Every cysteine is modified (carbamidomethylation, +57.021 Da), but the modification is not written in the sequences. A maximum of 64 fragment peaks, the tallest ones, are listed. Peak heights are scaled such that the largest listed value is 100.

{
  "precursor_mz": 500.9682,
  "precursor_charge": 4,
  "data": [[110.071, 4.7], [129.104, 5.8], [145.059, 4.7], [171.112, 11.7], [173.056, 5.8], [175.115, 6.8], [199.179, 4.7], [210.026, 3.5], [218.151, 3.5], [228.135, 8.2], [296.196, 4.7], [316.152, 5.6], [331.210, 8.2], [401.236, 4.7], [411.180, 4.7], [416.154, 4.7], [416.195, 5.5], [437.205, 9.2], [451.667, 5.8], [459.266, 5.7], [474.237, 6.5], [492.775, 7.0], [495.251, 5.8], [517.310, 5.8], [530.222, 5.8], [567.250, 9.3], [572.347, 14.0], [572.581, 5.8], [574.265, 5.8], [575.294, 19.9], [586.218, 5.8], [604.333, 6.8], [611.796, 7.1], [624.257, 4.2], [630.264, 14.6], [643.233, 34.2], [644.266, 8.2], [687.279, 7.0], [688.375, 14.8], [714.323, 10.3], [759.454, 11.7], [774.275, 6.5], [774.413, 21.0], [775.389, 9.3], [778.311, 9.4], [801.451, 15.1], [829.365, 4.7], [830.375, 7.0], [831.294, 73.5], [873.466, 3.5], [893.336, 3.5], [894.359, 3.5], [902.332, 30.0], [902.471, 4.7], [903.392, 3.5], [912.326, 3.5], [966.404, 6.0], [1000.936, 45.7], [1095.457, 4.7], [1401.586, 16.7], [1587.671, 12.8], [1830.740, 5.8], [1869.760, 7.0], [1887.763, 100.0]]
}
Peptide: IGDQWDKQHDM[Oxidation]GHMMR (95%)
Modifications: oxidation on M11
Chemical formula: C82H125N27O26S3
Precursor error: -0.7 ppm
Explained intensity: 34%
Cleavages seen: 9 of 15
Order not shown by the fragments: D6-H9, M11-G12, M14-R16
Assigned peaks: {"Imm-H": 110.071, "b2": 171.112, "y3": 437.205, "y13 3+": 572.581, "y4": 574.265, "y6": 778.311, "y7": 893.336, "y8-CH4SO": 966.404, "prec 2+": 1000.936, "y11": 1401.586, "y12": 1587.671, "y14": 1830.740, "y15-H2O": 1869.760, "y15": 1887.763}

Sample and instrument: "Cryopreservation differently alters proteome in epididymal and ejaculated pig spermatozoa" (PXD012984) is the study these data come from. Taxon: Sus scrofa domesticus. The sample: material: spermatozoa. The protein sample was treated with trypsin for digestion. Mass spectrometer used: TripleTOF 5600.